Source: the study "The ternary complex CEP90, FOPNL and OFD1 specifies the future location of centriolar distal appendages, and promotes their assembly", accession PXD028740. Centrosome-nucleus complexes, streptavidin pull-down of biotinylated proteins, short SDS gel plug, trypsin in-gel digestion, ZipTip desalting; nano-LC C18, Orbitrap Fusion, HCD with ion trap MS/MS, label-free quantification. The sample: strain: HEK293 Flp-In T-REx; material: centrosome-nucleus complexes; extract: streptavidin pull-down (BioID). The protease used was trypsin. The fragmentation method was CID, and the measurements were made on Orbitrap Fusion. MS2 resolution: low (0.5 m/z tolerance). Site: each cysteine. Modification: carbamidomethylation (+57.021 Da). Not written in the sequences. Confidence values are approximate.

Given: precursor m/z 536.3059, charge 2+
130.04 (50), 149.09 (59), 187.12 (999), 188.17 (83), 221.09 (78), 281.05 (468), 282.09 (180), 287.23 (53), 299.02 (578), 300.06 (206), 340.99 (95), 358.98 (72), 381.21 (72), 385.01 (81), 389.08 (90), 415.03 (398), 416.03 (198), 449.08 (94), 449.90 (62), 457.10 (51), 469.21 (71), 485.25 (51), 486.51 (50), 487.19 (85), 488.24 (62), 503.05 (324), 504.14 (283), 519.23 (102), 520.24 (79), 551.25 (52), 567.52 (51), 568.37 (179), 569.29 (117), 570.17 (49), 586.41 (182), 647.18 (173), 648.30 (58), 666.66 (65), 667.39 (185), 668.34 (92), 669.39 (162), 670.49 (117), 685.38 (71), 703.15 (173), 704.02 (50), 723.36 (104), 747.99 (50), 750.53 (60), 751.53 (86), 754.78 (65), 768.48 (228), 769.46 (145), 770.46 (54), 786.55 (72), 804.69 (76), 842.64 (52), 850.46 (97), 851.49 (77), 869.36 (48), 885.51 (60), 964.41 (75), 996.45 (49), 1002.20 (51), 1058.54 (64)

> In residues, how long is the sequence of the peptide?
It has 11 residues.

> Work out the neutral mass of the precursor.
1070.597 Da. Working: subtract the proton mass 1.00728 from the m/z, then multiply by 2.

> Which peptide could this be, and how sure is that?
1. TVTNAVVTVPA - 99%

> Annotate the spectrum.
y2+: 187.12
b5-H2O+: 469.21
b5+: 487.19
b6-H2O+: 568.37
b6+: 586.41
b7-H2O+: 667.39
b7+: 685.38
b8-H2O+: 768.48
b8+: 786.55
b9+: 885.51
b10-H2O+: 964.41

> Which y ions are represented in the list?
y2.

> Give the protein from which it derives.
Heat shock cognate 71 kDa protein (HSPA8, P11142), residues 138 to 148.

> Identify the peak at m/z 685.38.
The peak at m/z 685.38 belongs to b7+, i.e. the first 7 residues (TVTNAVV), charge 1+.